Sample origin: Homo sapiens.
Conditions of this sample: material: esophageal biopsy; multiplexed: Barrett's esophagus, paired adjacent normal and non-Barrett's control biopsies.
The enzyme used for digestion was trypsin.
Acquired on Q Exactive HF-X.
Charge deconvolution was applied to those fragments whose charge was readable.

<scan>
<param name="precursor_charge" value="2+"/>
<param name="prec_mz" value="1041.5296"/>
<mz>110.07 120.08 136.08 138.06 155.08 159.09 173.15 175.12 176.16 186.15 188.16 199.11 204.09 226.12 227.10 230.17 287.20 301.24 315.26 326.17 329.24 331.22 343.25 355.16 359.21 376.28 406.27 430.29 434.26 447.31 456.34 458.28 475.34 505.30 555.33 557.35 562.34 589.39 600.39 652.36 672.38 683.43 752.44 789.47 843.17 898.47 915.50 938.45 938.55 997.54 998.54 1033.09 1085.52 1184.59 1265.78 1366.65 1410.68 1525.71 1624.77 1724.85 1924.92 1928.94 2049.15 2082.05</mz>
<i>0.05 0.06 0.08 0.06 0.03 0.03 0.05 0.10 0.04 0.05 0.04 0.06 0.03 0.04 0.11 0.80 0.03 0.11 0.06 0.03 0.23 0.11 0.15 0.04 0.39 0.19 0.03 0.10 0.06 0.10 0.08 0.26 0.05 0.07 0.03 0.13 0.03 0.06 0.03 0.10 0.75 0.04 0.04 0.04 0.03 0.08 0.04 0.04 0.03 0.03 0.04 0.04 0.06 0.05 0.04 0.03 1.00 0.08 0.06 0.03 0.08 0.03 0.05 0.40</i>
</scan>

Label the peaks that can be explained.
y1: 175.12
y8: 938.45
y9: 1085.52
y10: 1184.59
y12: 1410.68
y13: 1525.71
y14: 1624.77
b1: 359.21
b2: 458.28
b3: 557.35
b4: 672.38
b6: 898.47
b7: 997.54
a1: 331.22
a2: 430.29
p: 2082.05
int. PE-CO: 199.11
int. PE: 227.10
int. PEV: 326.17
imm(F): 120.08
whole tag: 230.17
b7 isotope: 998.54

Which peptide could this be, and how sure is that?
(tmt)-EVVDPEVFFNATGC(cam)LR [confident, 99%]

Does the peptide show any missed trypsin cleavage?
Count: 0.

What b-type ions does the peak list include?
b1, b2, b3, b4, b6 and b7.